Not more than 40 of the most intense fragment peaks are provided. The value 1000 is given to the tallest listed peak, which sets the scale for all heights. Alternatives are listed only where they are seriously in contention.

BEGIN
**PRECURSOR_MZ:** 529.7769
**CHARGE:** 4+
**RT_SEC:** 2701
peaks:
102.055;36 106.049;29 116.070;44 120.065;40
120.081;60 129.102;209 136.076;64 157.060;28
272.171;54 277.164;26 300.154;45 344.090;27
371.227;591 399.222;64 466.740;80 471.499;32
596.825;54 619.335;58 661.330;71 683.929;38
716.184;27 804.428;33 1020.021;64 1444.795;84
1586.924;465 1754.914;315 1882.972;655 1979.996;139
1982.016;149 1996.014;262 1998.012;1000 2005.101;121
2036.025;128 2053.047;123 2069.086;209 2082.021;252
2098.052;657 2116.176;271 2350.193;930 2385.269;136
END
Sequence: GGQDKIRPLWRHYFQNT
Reliability: 0.90
Not ruled out: none found
Modified residues: none
Formula: C96H142N30O25
Calculated monoisotopic mass: 2115.0762 Da
Mass error: +1.1 ppm
Bonds covered: 5 of 16
Measured neutral mass: 2115.078 Da
Residues whose order the peaks leave open: G1-H12
Fragment ions: 102.055 y1-H2O | 120.065 y1 | 120.081 imm(F) | 136.076 imm(Y) | 804.428 b13²⁺ | 1444.795 b12 | 1754.914 b14 | 1882.972 b15 | 1979.996 b16-NH3

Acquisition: Sample organism: Bos taurus. Protease treatment was omitted before the peptides were measured.